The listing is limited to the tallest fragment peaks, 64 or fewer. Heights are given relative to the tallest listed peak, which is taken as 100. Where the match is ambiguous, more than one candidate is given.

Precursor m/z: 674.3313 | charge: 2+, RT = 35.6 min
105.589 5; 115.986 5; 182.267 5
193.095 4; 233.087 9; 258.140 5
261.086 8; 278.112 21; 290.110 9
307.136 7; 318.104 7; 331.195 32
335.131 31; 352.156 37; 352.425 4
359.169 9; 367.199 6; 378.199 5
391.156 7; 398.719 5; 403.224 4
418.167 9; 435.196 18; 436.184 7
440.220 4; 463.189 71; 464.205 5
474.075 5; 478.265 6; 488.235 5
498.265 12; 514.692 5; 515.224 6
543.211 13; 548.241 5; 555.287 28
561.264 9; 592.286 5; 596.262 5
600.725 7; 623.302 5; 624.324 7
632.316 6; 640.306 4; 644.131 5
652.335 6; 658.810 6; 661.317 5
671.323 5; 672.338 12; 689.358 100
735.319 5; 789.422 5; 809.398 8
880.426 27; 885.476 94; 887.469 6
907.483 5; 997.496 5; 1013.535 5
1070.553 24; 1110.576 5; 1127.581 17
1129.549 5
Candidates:
- [+57.0215]-YGGQPVPNFPSK (0.90)
Error: -10.3 ppm | Share of listed intensity explained: 61% | Source protein: Filamin-A (FLNA, P21333) | Protein positions: 1235-1246
Peaks accounted for:
m/z 193.095: a1
m/z 278.112: b2
m/z 307.136: a3
m/z 331.195: y3
m/z 335.131: b3
m/z 359.169: internal PNF
m/z 435.196: a4
m/z 463.189: b4
m/z 478.265: y4
m/z 498.265: y9-H2O^2+
m/z 543.211: b5-NH3
m/z 555.287: y11-H2O^2+
m/z 672.338: y6-NH3
m/z 689.358: y6
m/z 885.476: y8
m/z 1013.535: y9
m/z 1070.553: y10
m/z 1127.581: y11

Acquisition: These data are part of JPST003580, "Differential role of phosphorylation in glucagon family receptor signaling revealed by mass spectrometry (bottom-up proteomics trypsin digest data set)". The origin of the sample is Homo sapiens. Conditions of this sample: strain: FreeStyle 293-F; material: cells; treatment: vehicle (DMSO); time: 10 min. enzyme=trypsin.